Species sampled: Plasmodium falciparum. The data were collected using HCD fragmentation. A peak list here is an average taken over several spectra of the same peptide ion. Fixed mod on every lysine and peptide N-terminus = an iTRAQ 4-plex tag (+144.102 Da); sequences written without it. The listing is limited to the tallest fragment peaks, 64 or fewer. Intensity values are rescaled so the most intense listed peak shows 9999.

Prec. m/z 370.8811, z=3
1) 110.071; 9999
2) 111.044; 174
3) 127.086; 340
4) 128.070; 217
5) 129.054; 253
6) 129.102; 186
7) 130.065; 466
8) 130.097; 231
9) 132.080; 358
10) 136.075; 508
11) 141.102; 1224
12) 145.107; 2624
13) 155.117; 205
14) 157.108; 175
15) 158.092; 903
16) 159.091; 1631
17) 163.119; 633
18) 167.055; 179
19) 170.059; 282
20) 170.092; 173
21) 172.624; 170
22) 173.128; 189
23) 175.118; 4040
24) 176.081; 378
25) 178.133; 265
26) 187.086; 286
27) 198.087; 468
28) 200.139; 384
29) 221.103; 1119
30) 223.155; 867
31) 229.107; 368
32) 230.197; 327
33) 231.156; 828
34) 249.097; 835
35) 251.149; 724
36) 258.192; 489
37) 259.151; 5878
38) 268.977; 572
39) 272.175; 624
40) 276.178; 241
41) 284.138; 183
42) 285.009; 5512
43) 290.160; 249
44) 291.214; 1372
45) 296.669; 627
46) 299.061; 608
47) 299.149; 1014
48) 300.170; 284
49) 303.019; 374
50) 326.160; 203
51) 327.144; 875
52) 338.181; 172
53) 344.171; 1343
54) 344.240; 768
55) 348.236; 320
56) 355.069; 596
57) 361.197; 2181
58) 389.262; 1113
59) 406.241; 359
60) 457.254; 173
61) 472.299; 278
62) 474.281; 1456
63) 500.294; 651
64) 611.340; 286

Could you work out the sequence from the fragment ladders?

The neutral mass of the precursor (m/z 370.8811, 3+) is 1109.621 Da.

y series, read from the C-terminus, beginning at water plus a proton (19.018):
y1 175.118: +156.100 = R
y2 361.197: +186.079 = W
y3 474.281: +113.084 = L/I
y4 611.340: +137.059 = H
Beyond the last y ion, up to the whole peptide (MH+): 499.29 = a gap that this step does not resolve

b ladder, starting at 1.007 for a proton, read from the N-terminus:
b1 259.151: +258.144 = N with the terminal +144.10
b3 500.294: +241.143 = a gap (could be L/I + Q, in either order)

Combined: N<241.143>HLWR. These steps give only the mass of each gap. L is written for L/I.

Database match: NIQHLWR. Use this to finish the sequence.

241.143 = IQ (calculated 241.143)
The peptide's calculated mass is 1109.622 Da.

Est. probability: 99%
Assignments:
110.071: immonium H
145.107: whole tag
157.108: y1-18
158.092: y1-17
159.091: immonium W
175.118: y1
223.155: internal HL-28
231.156: a1
251.149: internal HL
259.151: b1
272.175: internal LW-28
300.170: internal LW
344.171: y2-17
344.240: a2
361.197: y2
457.254: y3-17
472.299: a3
474.281: y3
500.294: b3
611.340: y4